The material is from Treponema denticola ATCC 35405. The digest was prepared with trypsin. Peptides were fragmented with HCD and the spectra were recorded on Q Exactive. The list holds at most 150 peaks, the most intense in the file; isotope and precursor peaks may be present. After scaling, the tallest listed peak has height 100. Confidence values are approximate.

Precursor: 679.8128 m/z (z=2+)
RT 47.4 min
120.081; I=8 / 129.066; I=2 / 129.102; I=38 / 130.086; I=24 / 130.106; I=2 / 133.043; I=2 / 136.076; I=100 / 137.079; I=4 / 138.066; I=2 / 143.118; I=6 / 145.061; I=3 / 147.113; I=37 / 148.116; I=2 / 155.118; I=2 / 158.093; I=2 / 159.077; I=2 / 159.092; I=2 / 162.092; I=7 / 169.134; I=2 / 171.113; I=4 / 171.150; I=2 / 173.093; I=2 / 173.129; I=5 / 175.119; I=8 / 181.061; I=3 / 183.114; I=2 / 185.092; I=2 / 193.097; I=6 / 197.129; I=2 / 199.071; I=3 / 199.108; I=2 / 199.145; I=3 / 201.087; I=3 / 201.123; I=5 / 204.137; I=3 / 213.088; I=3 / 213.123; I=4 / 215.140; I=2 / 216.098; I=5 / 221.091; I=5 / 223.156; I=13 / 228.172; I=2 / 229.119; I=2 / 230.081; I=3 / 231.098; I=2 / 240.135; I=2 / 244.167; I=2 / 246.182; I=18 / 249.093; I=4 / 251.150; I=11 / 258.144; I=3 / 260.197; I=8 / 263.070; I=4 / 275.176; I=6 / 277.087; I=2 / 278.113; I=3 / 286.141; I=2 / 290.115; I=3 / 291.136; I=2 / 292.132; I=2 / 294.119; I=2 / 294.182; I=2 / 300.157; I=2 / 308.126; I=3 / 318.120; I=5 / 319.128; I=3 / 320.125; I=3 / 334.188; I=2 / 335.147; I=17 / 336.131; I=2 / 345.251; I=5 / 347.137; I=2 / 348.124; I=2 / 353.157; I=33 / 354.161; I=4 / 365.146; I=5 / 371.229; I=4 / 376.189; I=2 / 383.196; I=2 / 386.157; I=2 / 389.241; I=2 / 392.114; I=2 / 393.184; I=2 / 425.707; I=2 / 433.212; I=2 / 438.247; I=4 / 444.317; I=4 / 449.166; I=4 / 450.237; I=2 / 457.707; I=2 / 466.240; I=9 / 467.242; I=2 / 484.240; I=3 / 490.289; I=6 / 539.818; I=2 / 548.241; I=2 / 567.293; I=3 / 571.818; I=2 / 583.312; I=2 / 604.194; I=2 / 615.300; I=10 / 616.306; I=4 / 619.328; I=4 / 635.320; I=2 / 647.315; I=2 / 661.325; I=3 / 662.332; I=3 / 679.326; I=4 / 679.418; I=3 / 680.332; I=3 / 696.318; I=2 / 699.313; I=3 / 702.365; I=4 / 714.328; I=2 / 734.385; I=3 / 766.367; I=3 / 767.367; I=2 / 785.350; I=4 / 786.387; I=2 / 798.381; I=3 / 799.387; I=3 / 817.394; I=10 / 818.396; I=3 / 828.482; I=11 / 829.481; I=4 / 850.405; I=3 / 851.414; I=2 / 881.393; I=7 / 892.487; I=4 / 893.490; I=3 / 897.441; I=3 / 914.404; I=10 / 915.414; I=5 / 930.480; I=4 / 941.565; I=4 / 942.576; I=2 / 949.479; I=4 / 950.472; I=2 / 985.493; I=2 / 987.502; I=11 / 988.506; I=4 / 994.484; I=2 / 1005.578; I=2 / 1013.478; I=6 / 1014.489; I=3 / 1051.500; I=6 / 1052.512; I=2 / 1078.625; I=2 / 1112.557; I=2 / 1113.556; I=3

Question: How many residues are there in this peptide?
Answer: It has 12 residues.

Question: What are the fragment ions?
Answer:
mz,ion
147.113,y1
260.197,y2
389.241,y3
490.289,y4
619.328,y5
766.367,y6
881.393,y7
994.484,y8
1051.500,y9
145.061,b2
308.126,b3
365.146,b4
129.102,y1-H2O
130.086,y1-NH3
371.229,y3-H2O
702.365,y6-CH4SO
817.394,y7-CH4SO
930.480,y8-CH4SO
987.502,y9-CH4SO
290.115,b3-H2O
347.137,b4-H2O
278.113,GYG internal
286.141,GLD internal
392.114,DM(ox)E internal
136.076,Imm-Y
130.106,y1-H2O 13C
137.079,Imm-Y 13C
148.116,y1 13C
767.367,y6 13C
818.396,y7-CH4SO 13C
988.506,y9-CH4SO 13C
1052.512,y9 13C

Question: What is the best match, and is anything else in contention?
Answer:
- SGYGLDM(ox)ETEIK: 0.99

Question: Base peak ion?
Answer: What appears at m/z 136.076 is Imm-Y, namely the immonium ion of tyrosine.